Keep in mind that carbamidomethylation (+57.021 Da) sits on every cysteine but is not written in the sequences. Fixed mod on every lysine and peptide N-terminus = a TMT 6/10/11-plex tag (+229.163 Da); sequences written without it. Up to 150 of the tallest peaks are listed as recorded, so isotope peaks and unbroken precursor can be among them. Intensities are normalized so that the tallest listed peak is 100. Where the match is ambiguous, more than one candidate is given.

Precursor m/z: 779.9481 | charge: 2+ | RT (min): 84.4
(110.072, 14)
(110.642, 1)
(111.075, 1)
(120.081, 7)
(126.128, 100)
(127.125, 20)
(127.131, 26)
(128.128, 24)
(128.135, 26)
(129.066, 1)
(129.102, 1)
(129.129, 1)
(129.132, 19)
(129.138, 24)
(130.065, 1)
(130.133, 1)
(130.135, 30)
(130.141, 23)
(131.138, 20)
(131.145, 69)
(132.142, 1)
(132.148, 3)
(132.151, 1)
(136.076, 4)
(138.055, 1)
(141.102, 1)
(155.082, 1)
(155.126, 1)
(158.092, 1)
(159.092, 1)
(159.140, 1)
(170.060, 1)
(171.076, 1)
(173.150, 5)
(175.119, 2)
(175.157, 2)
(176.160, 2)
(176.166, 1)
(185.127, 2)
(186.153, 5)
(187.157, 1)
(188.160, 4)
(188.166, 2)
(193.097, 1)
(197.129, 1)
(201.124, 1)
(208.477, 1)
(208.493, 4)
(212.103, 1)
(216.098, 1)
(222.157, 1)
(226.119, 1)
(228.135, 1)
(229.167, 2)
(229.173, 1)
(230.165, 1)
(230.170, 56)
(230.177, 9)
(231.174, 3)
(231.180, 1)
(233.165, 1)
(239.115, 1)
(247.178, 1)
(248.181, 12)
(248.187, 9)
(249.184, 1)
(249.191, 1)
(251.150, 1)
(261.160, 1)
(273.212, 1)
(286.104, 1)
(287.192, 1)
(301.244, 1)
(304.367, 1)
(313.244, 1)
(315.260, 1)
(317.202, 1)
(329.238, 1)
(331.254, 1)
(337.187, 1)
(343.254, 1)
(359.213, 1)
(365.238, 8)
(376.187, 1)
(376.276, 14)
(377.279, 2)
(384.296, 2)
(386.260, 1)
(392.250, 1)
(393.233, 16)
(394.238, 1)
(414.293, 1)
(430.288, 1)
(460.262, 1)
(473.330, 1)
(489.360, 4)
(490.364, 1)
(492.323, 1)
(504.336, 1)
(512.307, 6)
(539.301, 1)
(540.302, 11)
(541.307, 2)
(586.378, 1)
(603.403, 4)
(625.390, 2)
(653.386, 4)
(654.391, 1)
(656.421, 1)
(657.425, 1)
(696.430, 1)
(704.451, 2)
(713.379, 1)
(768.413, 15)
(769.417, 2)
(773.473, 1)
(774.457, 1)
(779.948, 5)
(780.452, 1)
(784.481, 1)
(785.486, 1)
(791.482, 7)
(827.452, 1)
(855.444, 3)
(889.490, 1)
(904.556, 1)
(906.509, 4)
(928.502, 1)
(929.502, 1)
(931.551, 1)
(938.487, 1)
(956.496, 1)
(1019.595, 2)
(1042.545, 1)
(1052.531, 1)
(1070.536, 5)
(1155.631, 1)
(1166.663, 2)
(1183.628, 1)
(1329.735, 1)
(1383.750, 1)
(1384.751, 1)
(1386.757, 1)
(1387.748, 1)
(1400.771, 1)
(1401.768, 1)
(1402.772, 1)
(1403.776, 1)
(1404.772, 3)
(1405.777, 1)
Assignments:
y_1 +K	376.28
y_2 +L	489.36
y_3 +N	603.40
y_4 +T	704.45
y_5 +S	791.48
y_6 +D	906.51
y_7 +I	1019.60
y_8 +F	1166.66
b_1 +Y	393.23
b_2 +F	540.30
b_3 +I	653.39
b_4 +D	768.41
b_5 +S	855.44
b_6 +T	956.50
b_7 +N	1070.54
b_8 +L	1183.63
y_3-NH3	586.38
y_5-H2O	773.47
y_5-NH3	774.46
y_6-NH3	889.49
b_6-H2O	938.49
b_7-H2O	1052.53
a_1	365.24
a_2	512.31
a_3	625.39
a_5	827.45
a_6	928.50
a_7	1042.55
a_8	1155.63
p++	779.95
int(TN)	216.10
int(NL)	228.14
int(FI-CO)	233.17
int(FI)	261.16
int(FID)	376.19
F immonium	120.08
Y immonium	136.08
cleaved tag	230.17
reporter	126.13
reporter	127.13
reporter	127.13
reporter	128.13
reporter	128.14
reporter	129.13
reporter	129.13
reporter	129.14
reporter	130.13
reporter	130.14
reporter	130.14
reporter	131.14
reporter	131.15
reporter isotope	132.14
reporter isotope	132.15
cleaved tag isotope	231.17
y_1 isotope	377.28
b_1 isotope	394.24
y_2 isotope	490.36
b_2 isotope	541.31
b_3 isotope	654.39
b_4 isotope	769.42
p++ isotope	780.45
a_6 isotope	929.50
Best hit: YFIDSTNLK, probability 99%
Modified residues: only the fixed ones | Monoisotopic mass: 1557.8808 Da | Error: +0.5 ppm | Cleavages seen: 8 of 8 | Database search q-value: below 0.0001 | Neutral mass: 1557.882 Da

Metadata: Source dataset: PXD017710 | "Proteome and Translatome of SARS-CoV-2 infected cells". Species sampled: Homo sapiens. Proteins were digested with trypsin. Fragmentation by HCD; spectra measured on Q Exactive HF.